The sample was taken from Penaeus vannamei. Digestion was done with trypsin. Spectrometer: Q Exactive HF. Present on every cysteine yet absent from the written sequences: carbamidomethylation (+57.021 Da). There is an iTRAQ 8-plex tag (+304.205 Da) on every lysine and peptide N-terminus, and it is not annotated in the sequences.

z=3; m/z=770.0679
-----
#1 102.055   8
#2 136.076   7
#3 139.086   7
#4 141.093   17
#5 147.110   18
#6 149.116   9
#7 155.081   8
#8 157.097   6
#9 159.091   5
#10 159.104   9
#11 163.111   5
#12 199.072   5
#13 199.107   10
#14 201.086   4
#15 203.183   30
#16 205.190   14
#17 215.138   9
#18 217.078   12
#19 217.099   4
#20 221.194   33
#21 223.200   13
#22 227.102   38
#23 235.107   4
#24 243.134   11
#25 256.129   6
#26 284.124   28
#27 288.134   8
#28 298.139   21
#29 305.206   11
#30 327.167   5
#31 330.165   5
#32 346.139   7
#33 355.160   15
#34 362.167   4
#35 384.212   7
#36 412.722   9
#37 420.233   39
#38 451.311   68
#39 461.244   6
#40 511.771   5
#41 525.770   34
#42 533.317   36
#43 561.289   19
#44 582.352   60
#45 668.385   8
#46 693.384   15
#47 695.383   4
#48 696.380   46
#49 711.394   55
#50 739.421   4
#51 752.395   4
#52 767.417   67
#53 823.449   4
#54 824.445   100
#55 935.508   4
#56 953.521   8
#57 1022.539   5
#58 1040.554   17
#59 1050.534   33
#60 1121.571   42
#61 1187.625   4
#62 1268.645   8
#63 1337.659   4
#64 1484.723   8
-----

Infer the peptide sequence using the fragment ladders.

A precursor at m/z 770.0679 with charge 3+ means a neutral mass of 2307.182 Da.

y ions, from the C-terminus, starting at water plus a proton (19.018):
y1 451.311: +432.293 = K(+304.21)
y2 582.352: +131.041 = M
y3 711.394: +129.042 = E
y5 953.521: +242.127 = tentatively E + L/I, order unknown
y6 1040.554: +87.033 = S
y7 1187.625: +147.071 = F
Gap between the last y ion and the whole peptide (MH+): 1120.56 = a gap, not read here

Stepping through the b ions from the N-terminus, beginning from a proton (1.007):
b1 420.233: +419.226 = D with the terminal +304.21
b2 533.317: +113.084 = L/I
b3 696.380: +163.063 = Y
b4 767.417: +71.037 = A
b5 824.445: +57.028 = G
b7 1050.534: +226.089 = tentatively E + P, order unknown
b8 1121.571: +71.037 = A
b9 1268.645: +147.074 = F
b11 1484.723: +216.078 = tentatively D + T, or E + S, order unknown

From b 1484.723, y 953.521 and the neutral mass: 129.05 = E
From b 1484.723, y 711.394 and the neutral mass: 113.08 = L/I

Putting the steps together: DLYAG[gap 226.089]AFSELEMK. This is not a full sequence. L stands for leucine or isoleucine, which have the same mass.

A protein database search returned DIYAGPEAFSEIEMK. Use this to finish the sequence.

PE accounts for the 226.089 gap (calc. 226.095).
The whole peptide comes to 2307.192 Da, against 2307.182 measured.

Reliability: firm
Fragment assignments: [(102.055, "Imm-E"), (136.076, "Imm-Y"), (155.081, "int. GP"), (199.072, "int. SE-H2O"), (199.107, "int. PE-CO"), (201.086, "int. EA"), (215.138, "int. EI-CO"), (217.078, "int. SE"), (227.102, "int. PE"), (235.107, "int. YA"), (243.134, "int. EI"), (284.124, "int. GPE"), (298.139, "int. PEA"), (330.165, "int. SEI"), (355.160, "int. AGPE"), (420.233, "b1"), (451.311, "y1"), (511.771, "y6-H2O++"), (533.317, "b2"), (582.352, "y2"), (668.385, "a3"), (693.384, "y3-H2O"), (696.380, "b3"), (711.394, "y3"), (739.421, "a4"), (767.417, "b4"), (824.445, "b5"), (935.508, "y5-H2O"), (953.521, "y5"), (1022.539, "y6-H2O"), (1040.554, "y6"), (1050.534, "b7"), (1121.571, "b8"), (1187.625, "y7"), (1268.645, "b9"), (1337.659, "b10-H2O"), (1484.723, "b11")]